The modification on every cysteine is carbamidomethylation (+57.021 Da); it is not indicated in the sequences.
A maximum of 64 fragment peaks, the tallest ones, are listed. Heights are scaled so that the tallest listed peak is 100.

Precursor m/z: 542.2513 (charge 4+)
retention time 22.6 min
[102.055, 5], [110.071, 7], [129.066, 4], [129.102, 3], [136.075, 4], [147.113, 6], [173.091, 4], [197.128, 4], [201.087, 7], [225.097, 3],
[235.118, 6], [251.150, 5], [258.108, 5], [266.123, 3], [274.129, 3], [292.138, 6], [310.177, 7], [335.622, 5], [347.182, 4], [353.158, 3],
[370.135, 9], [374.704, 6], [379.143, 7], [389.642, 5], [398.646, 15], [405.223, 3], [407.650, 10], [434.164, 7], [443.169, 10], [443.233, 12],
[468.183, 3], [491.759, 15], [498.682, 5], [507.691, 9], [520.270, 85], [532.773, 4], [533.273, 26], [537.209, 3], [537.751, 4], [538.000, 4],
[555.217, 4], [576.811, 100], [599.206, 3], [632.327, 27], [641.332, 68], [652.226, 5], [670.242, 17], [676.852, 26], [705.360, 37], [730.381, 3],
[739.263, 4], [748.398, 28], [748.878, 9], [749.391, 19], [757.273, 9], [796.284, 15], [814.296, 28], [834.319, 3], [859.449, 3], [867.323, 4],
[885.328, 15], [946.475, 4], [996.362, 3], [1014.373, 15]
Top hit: AGHSDSDSGAELGPHPGGGAVYK
Confidence in the match: 99%
Also possible: none in contention
Modified residues: none
Elemental formula: C91H136N28O34
Precursor error: -0.6 ppm
Marked peaks:
immonium E: 102.06
immonium H: 110.07
b2: 129.07
y1-H2O: 129.10
immonium Y: 136.08
y1: 147.11
internal AE-CO: 173.09
internal AE: 201.09
internal HS: 225.10
internal PH: 235.12
internal GAE: 258.11
b3: 266.12
internal GPH: 292.14
y2: 310.18
b7 2+: 335.62
y11 3+: 347.18
b4: 353.16
b8-H2O 2+: 370.14
y8 2+: 374.70
b8 2+: 379.14
b9-H2O 2+: 398.65
internal LGPH: 405.22
b9 2+: 407.65
b10-H2O 2+: 434.16
b10 2+: 443.17
y9 2+: 443.23
b5: 468.18
y10 2+: 491.76
b11-H2O 2+: 498.68
b11 2+: 507.69
y11 2+: 520.27
b6-H2O: 537.21
precursor-H2O 4+: 537.75
precursor-NH3 4+: 538.00
b6: 555.22
y12 2+: 576.81
y13-H2O 2+: 632.33
y13 2+: 641.33
b7-H2O: 652.23
b7: 670.24
y14 2+: 676.85
y15 2+: 705.36
b8-H2O: 739.26
y8: 748.40
y16 2+: 748.88
b8: 757.27
b9-H2O: 796.28
b9: 814.30
b10-H2O: 867.32
b10: 885.33
b11-H2O: 996.36
b11: 1014.37

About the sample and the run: Experimental condition: run type: standard. Peptide fragmentation: HCD. Origin: chemical peptide synthesis.